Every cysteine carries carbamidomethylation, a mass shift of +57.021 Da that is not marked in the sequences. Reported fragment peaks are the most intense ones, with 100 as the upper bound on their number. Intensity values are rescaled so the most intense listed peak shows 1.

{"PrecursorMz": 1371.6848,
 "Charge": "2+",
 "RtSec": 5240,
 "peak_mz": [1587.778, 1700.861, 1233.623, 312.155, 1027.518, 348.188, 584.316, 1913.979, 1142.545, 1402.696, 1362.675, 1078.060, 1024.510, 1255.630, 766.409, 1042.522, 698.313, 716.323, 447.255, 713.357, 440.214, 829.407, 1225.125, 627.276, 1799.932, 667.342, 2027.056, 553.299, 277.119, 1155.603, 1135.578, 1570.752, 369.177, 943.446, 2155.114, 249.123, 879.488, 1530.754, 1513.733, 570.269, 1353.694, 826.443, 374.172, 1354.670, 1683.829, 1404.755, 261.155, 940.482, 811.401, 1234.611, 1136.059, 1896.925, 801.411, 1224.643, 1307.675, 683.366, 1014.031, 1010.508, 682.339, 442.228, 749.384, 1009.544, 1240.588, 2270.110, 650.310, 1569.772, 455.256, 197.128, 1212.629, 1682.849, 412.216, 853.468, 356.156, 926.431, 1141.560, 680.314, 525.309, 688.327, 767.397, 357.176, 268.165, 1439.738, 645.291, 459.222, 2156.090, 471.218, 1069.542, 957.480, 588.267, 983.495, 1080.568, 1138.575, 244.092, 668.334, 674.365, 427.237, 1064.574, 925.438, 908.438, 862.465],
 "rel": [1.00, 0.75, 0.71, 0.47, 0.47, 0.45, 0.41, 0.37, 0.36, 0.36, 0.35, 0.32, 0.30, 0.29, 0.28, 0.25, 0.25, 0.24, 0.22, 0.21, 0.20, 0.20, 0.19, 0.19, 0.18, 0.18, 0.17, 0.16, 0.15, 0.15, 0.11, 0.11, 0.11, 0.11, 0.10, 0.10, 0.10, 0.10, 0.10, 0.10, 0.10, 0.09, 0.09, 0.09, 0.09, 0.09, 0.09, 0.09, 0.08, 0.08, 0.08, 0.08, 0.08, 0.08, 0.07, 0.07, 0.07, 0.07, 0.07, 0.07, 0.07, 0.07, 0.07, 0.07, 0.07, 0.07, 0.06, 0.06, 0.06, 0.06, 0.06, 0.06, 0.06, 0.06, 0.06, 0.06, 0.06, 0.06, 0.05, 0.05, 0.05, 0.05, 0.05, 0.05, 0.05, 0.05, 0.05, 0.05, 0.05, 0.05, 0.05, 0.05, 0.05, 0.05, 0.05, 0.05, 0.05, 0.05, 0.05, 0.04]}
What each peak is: 261.16 y2; 348.19 y3; 447.26 y4; 584.32 y5; 713.36 y6; 826.44 y7; 940.48 y8; 1027.52 y9; 1142.55 y10; 1255.63 y11; 1402.70 y12; 1530.75 y13; 1587.78 y14; 1700.86 y15; 1799.93 y16; 1913.98 y17; 2027.06 y18; 1014.03 y18++; 2155.11 y20; 1078.06 y20++; 1135.58 y21++; 1233.62 y23++; 277.12 b2; 374.17 b3; 588.27 b5; 645.29 b6; 716.32 b7; 829.41 b8; 943.45 b9; 1042.52 b10; 1155.60 b11; 1212.63 b12; 1513.73 y13-NH3; 1569.77 y14-H2O; 1570.75 y14-NH3; 1682.85 y15-H2O; 1683.83 y15-NH3; 1069.54 y20-NH3++; 1225.13 y23-NH3++; 627.28 b6-H2O; 698.31 b7-H2O; 811.40 b8-H2O; 925.44 b9-H2O; 926.43 b9-NH3; 1024.51 b10-H2O; 1138.58 b11-NH3; 249.12 a2; 688.33 a7; 801.41 a8; 1362.68 prec-H2O++; 197.13 int PV; 244.09 int DGA; 312.16 int PVD; 357.18 int NLE; 369.18 int PVDG; 440.21 int PVDGA; 459.22 int FPVD; 553.30 int PVDGAL
Ranking:
1. EFPVDGALNVLGQFLDSNLEHVSNK (confidence 0.99)
Chemical formula: C122H188N32O40; Calculated mass: 2741.3661 Da; Error: -4.0 ppm; Protein match: RRM domain-containing protein (PSYICH_LOCUS1090, A0A9P0G2U8); Protein positions: 65-89; Organism: Psylliodes chrysocephalus; Stretches of unproven order: E1-F2, N24-K25

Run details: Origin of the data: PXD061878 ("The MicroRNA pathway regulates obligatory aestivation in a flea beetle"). In terms of species, the sample is from Psylliodes chrysocephalus. Experimental condition: material: whole body, adult females (pool of 4). Proteins were digested with trypsin. Which instrument and fragmentation? Q Exactive and HCD.